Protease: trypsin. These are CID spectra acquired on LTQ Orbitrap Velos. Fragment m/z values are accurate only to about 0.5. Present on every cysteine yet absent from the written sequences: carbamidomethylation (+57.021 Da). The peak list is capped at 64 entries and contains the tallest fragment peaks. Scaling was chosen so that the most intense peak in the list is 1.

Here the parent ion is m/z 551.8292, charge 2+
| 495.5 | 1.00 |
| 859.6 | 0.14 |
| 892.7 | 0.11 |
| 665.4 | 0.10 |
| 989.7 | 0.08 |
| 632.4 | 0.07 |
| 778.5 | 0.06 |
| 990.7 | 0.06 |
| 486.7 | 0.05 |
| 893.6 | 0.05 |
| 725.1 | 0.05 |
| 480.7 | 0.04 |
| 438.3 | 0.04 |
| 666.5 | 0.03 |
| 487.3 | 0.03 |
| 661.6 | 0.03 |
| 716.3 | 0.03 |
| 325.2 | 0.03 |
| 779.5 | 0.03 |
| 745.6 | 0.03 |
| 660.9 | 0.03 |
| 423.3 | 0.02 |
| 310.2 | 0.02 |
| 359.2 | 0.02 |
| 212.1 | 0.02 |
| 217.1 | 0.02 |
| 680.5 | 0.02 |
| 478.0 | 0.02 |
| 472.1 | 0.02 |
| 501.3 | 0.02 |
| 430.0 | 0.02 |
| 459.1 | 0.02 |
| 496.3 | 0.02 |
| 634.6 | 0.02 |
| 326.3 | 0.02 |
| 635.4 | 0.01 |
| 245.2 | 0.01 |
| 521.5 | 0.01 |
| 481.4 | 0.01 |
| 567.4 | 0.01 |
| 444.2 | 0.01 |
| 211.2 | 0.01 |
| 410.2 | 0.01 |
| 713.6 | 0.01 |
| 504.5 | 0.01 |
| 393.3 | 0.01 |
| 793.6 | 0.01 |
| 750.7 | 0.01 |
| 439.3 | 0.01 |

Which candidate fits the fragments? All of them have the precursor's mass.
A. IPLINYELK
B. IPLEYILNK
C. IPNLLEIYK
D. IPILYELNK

C (IPNLLEIYK).

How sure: very high
Peak labels:
310.2 y2
325.2 b3
423.3 y3
438.3 b4
439.3 b4 M+1
495.5 y8^2+
665.4 y5
666.5 y5 M+1
680.5 b6
778.5 y6
779.5 y6 M+1
793.6 b7
892.7 y7
893.6 y7 M+1
989.7 y8
990.7 y8 M+1